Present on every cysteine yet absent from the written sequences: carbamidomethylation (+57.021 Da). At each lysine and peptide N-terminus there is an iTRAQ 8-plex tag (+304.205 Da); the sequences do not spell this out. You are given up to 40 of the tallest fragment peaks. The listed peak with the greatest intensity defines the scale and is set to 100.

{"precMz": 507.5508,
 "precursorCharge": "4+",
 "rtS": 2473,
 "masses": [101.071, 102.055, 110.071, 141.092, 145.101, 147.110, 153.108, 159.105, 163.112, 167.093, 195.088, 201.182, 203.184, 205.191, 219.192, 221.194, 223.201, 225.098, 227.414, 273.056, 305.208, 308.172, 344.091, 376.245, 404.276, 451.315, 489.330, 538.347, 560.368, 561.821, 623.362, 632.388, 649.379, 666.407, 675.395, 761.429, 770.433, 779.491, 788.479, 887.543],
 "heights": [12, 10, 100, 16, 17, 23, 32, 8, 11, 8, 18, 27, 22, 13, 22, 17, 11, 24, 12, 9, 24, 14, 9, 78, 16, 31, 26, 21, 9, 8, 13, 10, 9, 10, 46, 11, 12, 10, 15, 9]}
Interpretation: ALADLVHSHLQSK
Confidence: very strong, 99%
Also possible: none
PTMs: only the fixed ones; Monoisotopic mass: 2026.1785 Da; Error: -2.2 ppm; Bonds covered: 10 of 12
Peak annotations: 101.071 is imm Q | 110.071 is imm H | 225.098 is int(HS) | 305.208 is tag ion | 376.245 is b1 | 451.315 is y1 | 489.330 is b2 | 538.347 is y2 | 560.368 is b3 | 561.821 is y7-H2O(2+) | 649.379 is y3-NH3 | 666.407 is y3 | 675.395 is b4 | 779.491 is y4 | 788.479 is b5 | 887.543 is b6

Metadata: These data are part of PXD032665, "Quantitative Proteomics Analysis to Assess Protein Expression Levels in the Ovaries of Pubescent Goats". The sample was taken from Capra hircus. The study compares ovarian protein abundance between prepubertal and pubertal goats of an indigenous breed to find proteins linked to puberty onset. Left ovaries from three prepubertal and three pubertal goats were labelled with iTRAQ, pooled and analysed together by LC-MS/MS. Sample details: strain: Anhui white goat; material: ovary; itraq mix: prepubertal and pubertal ovaries. Protease: trypsin. Instrument for these spectra: Q Exactive HF.